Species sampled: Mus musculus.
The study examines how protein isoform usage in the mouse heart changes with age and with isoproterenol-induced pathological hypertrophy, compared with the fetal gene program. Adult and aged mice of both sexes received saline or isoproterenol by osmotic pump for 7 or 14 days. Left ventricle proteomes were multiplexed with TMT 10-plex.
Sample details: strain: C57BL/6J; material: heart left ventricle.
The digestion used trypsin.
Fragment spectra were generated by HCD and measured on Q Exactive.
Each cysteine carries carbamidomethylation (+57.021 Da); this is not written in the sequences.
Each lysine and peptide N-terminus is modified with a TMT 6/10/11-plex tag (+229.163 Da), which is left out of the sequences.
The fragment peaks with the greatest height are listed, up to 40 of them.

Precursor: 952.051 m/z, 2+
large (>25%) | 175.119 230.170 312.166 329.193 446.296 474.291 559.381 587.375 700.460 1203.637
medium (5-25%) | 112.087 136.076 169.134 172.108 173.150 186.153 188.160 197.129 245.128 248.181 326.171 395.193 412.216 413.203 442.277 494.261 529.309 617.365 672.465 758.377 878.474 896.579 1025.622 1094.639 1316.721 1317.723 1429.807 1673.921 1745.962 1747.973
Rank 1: PFLLPVESVYSIPGR, secure, 99%
Modifications: only the fixed ones; Molecular formula: C88[13C]4H144N19[15N]O23; Theoretical neutral mass: 1902.0818 Da; Bond coverage: 9 of 14; Species: Mus musculus; Order not fixed by the main ion series: P1-F2, P5-V6, S8-Y10, P13-G14
Peak annotations: immonium R-NH3 112.09; immonium Y 136.08; int PV-CO 169.13; y1 175.12; int PV 197.13; cleaved tag 230.17; y3-NH3 312.17; int PVE 326.17; y3 329.19; int PVES 413.20; y4 442.28; a2 446.30; b2 474.29; y5 529.31; a3 559.38; b3 587.38; a4 672.47; b4 700.46; y8 878.47; b6 896.58; b7 1025.62; b8-H2O 1094.64; y11 1203.64; y12 1316.72; y12+i 1317.72; y13 1429.81